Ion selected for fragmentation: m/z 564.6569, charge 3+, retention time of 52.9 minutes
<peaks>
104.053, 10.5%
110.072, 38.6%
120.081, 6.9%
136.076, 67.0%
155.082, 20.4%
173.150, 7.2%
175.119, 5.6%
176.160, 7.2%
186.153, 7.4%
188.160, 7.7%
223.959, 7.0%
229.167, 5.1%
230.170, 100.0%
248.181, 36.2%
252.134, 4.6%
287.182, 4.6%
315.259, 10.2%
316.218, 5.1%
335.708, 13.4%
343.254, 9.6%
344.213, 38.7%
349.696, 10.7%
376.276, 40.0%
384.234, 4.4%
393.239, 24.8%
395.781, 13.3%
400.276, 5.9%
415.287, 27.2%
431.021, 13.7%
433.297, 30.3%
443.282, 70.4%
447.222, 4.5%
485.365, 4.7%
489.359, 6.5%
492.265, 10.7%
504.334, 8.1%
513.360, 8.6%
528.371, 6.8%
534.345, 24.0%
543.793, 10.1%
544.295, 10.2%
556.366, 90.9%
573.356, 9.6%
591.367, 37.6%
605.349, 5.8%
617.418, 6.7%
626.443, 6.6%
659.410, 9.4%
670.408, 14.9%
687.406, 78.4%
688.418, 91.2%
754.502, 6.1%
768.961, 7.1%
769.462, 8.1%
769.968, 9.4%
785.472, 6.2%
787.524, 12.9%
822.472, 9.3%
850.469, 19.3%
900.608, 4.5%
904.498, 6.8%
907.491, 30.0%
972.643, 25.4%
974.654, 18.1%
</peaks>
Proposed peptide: [TMT6plex]-NVLMYGPPGTGK[TMT6plex]
Probability: 0.99
Runners-up: n/a
Molecular formula: C71[13C]8H128N16[15N]2O20S
Mass error: +0.4 ppm
Bond coverage: 11 of 11
Protein: ATPase family AAA domain-containing protein 3A (Atad3a, Q925I1)
Location: 346-357
Taxon: Mus musculus
Precursor neutral mass: 1690.949 Da
Residues the ladder does not order: none
Assigned peaks: 376.276: y1; 433.297: y2; 534.345: y3; 591.367: y4; 688.418: y5; 785.472: y6; 393.239: y6^2; 344.213: b1; 443.282: b2; 556.366: b3; 687.406: b4; 850.469: b5; 907.491: b6; 573.356: y4-18; 287.182: y4-18^2; 670.408: y5-18; 335.708: y5-18^2; 384.234: y6-18^2; 316.218: a1; 415.287: a2; 528.371: a3; 659.410: a4; 822.472: a5; 155.082: int. GP; 252.134: int. GPP; 104.053: imm(M); 136.076: imm(Y); 230.170: tag ion

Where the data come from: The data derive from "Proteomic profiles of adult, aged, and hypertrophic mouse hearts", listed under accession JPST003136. The analysed material came from Mus musculus. Left ventricles homogenized and sonicated, trypsin digested, TMT 10-plex labelled, high-pH reversed-phase fractionated; nanoLC on Easy-nLC, 120 min gradient, Q-Exactive HF DDA top 15. Recorded for this sample: strain: C57BL/6J; material: heart left ventricle. The proteins had been digested by trypsin. Method used for fragmentation: HCD.